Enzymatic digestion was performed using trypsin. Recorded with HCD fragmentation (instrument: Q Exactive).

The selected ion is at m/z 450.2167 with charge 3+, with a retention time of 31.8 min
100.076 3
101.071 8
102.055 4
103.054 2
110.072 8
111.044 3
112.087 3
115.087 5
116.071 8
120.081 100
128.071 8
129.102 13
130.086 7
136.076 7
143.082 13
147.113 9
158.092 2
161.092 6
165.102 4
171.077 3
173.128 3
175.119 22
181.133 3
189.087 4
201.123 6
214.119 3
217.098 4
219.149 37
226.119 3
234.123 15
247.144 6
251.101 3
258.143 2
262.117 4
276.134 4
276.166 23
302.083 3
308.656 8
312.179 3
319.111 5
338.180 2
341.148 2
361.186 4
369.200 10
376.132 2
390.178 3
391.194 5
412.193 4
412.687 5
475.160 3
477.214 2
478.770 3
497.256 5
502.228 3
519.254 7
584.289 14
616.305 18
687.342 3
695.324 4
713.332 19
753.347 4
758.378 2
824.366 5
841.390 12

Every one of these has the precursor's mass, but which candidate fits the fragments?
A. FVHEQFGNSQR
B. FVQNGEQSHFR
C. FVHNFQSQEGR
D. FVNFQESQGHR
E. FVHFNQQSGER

The answer is FVNFQESQGHR, option D.

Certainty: 0.99
Assigned peaks:
- imm(Q), 101.071
- imm(E), 102.055
- imm(H), 110.072
- imm(R-NH3), 112.087
- imm(F), 120.081
- y1-NH3, 158.092
- y1, 175.119
- internal VN, 214.119
- a2, 219.149
- internal NF-CO, 234.123
- b2, 247.144
- internal NF, 262.117
- internal FQ, 276.134
- y2, 312.179
- b3, 361.186
- y3, 369.200
- internal NFQ, 390.178
- y7-H2O^2, 412.193
- y7-NH3^2, 412.687
- y4, 497.256
- y5, 584.289
- y6-H2O, 695.324
- y6, 713.332
- y7-NH3, 824.366
- y7, 841.390